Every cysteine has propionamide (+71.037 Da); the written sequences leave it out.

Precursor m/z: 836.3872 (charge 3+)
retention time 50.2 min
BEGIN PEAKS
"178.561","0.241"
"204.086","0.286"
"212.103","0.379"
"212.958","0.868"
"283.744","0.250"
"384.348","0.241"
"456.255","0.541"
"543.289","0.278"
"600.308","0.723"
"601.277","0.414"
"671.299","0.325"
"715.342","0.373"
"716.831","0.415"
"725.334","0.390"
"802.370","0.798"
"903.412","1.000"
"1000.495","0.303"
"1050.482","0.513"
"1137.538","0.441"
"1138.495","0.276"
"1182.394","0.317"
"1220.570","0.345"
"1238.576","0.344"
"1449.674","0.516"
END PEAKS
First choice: MQNNLSPSVSPNTSFTSDGSPSPR [90%]
PTMs: none; Calculated mass: 2506.1394 Da; Share of listed intensity explained: 71%; Cleavages seen: 11 of 23; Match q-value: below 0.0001; Protein's organism: Bos taurus; Order taken from the database: M1-L5, S6-S10, P11-N12, P21-R24
What each peak is: 212.103 (internal PN) | 456.255 (y4) | 543.289 (y5) | 600.308 (y6) | 601.277 (b5) | 715.342 (y7) | 716.831 (y14-NH3^2+) | 725.334 (y14^2+) | 802.370 (y8) | 903.412 (y9) | 1050.482 (y10) | 1137.538 (y11) | 1220.570 (y12-H2O) | 1238.576 (y12) | 1449.674 (y14)

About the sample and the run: The analysed material came from Bos taurus. Conditions of this sample: strain: German Holstein; material: kidney cortex and medulla; medium: total mixed ration, 15% crude protein. Peptides were produced with trypsin as the protease. Measurements were performed with Q Exactive HF as the instrument.